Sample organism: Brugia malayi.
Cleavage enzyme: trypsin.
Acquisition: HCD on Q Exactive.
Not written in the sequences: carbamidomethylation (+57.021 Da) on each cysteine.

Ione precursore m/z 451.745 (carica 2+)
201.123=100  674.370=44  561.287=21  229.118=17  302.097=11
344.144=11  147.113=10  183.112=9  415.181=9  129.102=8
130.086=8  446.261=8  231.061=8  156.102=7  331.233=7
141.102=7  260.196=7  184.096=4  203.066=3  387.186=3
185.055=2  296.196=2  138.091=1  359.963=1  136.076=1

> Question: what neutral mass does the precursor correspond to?
Subtract 1.00728 from the m/z and multiply the result by 2: 901.475 Da.

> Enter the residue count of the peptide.
Residue count: 8.

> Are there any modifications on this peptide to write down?
No, none.

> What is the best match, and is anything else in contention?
{"DLIDDALK": 0.99}

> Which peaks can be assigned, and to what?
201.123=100 [a2]  674.370=44 [y6]  561.287=21 [y5]  229.118=17 [b2]  302.097=11 [int DDA]
344.144=11 [int IDD]  147.113=10 [y1]  183.112=9 [?]  415.181=9 [int IDDA]  129.102=8 [y1-H2O]
130.086=8 [y1-NH3]  446.261=8 [y4]  231.061=8 [int DD]  156.102=7 [?]  331.233=7 [y3]
141.102=7 [?]  260.196=7 [y2]  184.096=4 [?]  203.066=3 [int DD-CO]  387.186=3 [?]
185.055=2 [?]  296.196=2 [?]  138.091=1 [?]  359.963=1 [?]  136.076=1 [?]